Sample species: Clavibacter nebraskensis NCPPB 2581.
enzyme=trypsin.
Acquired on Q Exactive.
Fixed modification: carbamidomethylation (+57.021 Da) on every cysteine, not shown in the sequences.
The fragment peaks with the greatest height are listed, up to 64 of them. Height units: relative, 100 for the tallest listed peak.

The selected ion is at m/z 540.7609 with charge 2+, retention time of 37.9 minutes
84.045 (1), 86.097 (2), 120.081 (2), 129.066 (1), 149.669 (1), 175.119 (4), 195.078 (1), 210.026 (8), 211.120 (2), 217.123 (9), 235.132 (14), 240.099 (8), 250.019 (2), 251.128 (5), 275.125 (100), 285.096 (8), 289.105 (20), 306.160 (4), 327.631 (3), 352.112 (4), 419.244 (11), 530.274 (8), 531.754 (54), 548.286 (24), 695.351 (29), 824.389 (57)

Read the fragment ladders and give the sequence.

The 2+ precursor at m/z 540.7609 corresponds to a neutral mass of 1079.507 Da.

From a start of water plus a proton (19.018), the y ions read from the C-terminal end:
y1 175.119: +156.101 = R
y2 306.160: +131.041 = M
y3 419.244: +113.084 = L/I
y4 548.286: +129.042 = E
y5 695.351: +147.065 = F
Delta mass, final y ion to intact peptide (MH+): 385.16 = a gap, not read here

From these steps alone: [385.16]FELMR. Read L as L or I.

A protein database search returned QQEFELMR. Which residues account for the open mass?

- QQE: calculated 385.160, observed 385.16
Peptide mass: 1079.507 Da (calculated).

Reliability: confident
Fragment matches: 175.119 (y1), 306.160 (y2), 419.244 (y3), 548.286 (y4), 695.351 (y5), 530.274 (y4-H2O), 240.099 (b2-NH3), 531.754 (prec-H2O 2+), 84.045 (imm. E-H2O), 86.097 (imm. L/I), 120.081 (imm. F)